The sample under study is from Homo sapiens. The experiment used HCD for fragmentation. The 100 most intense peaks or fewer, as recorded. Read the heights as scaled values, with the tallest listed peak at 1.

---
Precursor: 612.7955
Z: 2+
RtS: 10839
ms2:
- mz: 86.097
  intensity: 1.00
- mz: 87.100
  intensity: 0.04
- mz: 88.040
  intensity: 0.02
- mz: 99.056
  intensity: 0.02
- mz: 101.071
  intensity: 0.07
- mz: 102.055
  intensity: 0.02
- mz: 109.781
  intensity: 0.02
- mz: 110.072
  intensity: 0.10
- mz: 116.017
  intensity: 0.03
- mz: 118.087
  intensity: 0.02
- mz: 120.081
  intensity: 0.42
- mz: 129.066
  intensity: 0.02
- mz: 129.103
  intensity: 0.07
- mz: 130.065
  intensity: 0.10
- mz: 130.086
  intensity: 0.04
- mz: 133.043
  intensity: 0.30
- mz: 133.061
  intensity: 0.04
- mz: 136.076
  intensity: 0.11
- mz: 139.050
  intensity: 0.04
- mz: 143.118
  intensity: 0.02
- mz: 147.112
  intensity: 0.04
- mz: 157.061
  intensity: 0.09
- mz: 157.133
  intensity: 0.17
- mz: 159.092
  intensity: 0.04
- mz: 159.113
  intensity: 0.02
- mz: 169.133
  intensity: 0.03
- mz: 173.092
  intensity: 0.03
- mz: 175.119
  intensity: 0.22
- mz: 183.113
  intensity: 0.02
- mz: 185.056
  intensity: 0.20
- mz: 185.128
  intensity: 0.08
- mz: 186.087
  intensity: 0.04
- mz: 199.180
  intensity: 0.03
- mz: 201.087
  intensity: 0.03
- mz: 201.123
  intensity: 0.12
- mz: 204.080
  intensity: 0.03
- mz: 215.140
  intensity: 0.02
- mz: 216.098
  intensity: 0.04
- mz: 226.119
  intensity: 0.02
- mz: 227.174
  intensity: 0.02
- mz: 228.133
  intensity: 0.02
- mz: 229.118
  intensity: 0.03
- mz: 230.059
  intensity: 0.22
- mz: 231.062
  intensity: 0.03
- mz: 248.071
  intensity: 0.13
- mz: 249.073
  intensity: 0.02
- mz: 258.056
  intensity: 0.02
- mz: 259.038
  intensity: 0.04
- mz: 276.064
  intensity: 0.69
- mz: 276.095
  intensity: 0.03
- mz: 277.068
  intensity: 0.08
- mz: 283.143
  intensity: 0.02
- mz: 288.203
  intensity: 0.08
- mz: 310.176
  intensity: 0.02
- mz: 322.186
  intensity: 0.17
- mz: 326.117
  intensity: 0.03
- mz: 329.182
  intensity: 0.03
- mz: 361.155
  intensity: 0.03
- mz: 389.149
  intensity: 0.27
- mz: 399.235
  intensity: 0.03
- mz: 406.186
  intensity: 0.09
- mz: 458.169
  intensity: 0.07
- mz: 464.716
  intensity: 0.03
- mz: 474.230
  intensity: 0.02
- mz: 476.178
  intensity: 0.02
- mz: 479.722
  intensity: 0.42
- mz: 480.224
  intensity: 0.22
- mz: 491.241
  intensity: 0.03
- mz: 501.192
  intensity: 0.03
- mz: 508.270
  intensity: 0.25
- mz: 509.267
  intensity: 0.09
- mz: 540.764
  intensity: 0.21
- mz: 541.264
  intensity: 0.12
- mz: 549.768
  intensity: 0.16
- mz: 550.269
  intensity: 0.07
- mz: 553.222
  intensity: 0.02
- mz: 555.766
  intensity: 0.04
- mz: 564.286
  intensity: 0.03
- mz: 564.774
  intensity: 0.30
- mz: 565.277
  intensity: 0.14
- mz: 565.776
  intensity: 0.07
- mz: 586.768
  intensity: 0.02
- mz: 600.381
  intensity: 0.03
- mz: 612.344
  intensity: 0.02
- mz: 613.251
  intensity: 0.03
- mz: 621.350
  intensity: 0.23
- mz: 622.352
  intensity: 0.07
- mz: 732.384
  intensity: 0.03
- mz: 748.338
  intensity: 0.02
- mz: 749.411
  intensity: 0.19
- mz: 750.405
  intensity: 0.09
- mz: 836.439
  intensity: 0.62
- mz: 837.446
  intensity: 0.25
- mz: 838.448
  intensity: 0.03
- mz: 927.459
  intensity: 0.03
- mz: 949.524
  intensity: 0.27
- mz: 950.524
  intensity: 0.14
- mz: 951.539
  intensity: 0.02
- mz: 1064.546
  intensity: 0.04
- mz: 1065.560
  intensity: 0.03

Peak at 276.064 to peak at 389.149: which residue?
The peaks are 113.085 apart, matching leucine or isoleucine (L/I) with residue mass 113.084.

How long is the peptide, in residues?
A total of 9 residues.

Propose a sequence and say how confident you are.
C[+57.0215]DLSQLWFR (very high, 99%)

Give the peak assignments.
imm(L/I) = 86.097 | imm(L/I) isotope = 87.100 | imm(D) = 88.040 | imm(Q) = 101.071 | imm(F) = 120.081 | a1 = 133.043 | imm(W) = 159.092 | y1 = 175.119 | int LS-H2O = 183.113 | int LS = 201.123 | int SQ = 216.098 | int DL = 229.118 | a2 = 248.071 | a2 isotope = 249.073 | b2-H2O = 258.056 | b2 = 276.064 | b2 isotope = 277.068 | y2 = 322.186 | int LSQ = 329.182 | a3 = 361.155 | b3 = 389.149 | b4-H2O = 458.169 | b4 = 476.178 | y3-NH3 = 491.241 | y3 = 508.270 | y4 = 621.350 | y4 isotope = 622.352 | y5-NH3 = 732.384 | y5 = 749.411 | y6 = 836.439 | y6 isotope = 837.446 | y6 2nd isotope = 838.448 | y7 = 949.524 | y7 isotope = 950.524 | y8 = 1064.546

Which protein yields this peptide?
Cytoplasmic FMR1-interacting protein 1 (CYFIP1, Q7L576), residues 616 to 624 (not unique: other genes encoding it, 1).

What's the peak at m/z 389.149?
The ion b3 gives the peak at m/z 389.149; it corresponds to the first 3 residues (CDL), charge 1+.